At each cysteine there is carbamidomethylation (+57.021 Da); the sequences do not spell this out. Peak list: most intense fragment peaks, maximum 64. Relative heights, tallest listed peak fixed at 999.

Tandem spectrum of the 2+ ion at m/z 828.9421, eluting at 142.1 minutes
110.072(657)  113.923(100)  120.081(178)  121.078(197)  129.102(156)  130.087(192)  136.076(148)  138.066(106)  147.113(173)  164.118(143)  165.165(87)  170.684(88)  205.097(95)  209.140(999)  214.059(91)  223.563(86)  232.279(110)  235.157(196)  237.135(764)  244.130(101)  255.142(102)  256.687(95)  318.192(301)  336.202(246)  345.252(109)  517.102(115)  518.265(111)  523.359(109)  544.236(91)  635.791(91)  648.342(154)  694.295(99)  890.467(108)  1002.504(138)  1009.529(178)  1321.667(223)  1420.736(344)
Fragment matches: 147.11 is y1 +K | 345.25 is y3 +VV | 648.34 is y6 +GMD | 890.47 is y8 +IE | 1321.67 is y12 | 1420.74 is y13 +V | 237.14 is b2 +HV | 336.20 is b3 +V | 1009.53 is b9 | 129.10 is y1-H2O | 130.09 is y1-NH3 | 318.19 is b3-H2O | 209.14 is a2 | 205.10 is internal FG | 110.07 is H immonium | 120.08 is F immonium
Likeliest peptide: HVVFGQVIEGMDVVK
Probability: 0.90
Chemical formula: C75H121N19O21S; Observed mass: 1655.870 Da; Residues the ladder does not order: H1-V2, F4-V7, I8-E9, G10-D12

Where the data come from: The specimen is from Physcomitrium patens. The digesting enzyme was trypsin. Acquisition details: instrument Q Exactive, fragmentation HCD.